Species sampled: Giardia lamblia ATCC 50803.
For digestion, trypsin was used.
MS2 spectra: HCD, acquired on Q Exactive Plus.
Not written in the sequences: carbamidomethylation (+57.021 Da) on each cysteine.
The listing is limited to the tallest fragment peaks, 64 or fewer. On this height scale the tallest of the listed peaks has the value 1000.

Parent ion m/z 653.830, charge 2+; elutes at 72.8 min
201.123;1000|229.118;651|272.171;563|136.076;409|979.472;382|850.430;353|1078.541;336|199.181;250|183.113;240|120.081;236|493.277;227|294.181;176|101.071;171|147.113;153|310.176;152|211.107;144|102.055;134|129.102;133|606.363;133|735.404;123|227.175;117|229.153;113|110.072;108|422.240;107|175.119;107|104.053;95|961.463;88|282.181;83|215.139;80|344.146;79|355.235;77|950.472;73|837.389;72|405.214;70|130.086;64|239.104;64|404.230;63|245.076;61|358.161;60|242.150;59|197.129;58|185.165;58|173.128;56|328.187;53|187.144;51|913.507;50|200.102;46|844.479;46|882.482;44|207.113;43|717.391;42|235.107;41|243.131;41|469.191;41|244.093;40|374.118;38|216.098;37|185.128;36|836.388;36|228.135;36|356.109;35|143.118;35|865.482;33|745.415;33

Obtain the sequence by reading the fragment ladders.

Precursor record: m/z 653.830 | charge 2+ | neutral mass 1305.645 Da.

Take water plus a proton (19.018) as the start and read the y series from the C-terminus:
y1 147.113: +128.095 = K
y2 294.181: +147.068 = F
y3 422.240: +128.059 = Q
y4 493.277: +71.037 = A
y5 606.363: +113.086 = L/I
y6 735.404: +129.041 = E
y7 850.430: +115.026 = D
y8 979.472: +129.042 = E
y9 1078.541: +99.069 = V
How far from the last y ion to MH+? 228.11 = a gap consistent with D + L/I, or E + V, or M + P

Start at 1.007 (a proton) and follow the b series from the N-terminus:
b2 229.118: +228.111 = a gap consistent with D + L/I, or E + V, or M + P
b3 328.187: +99.069 = V

Sequence with mass gaps: (228.111 Da)VEDELAQFK. Read L as L or I.

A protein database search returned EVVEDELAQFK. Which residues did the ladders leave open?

The gap of 228.111 is EV, calculated 228.111.
The whole peptide comes to 1305.645 Da, against 1305.645 measured.

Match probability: 99%
Fragment assignments:
101.071,Q immonium
102.055,a1
120.081,F immonium
129.102,y1-H2O
130.086,y1-NH3
147.113,y1
185.128,int LA
200.102,int AQ
201.123,a2
211.107,b2-H2O
215.139,int EL-CO
229.118,b2
243.131,int EL
245.076,int ED
294.181,y2
310.176,b3-H2O
328.187,b3
344.146,int VED
356.109,int EDE-H2O
358.161,int DEL
374.118,int EDE
404.230,y3-H2O
405.214,y3-NH3
422.240,y3
493.277,y4
606.363,y5
717.391,y6-H2O
735.404,y6
850.430,y7
961.463,y8-H2O
979.472,y8
1078.541,y9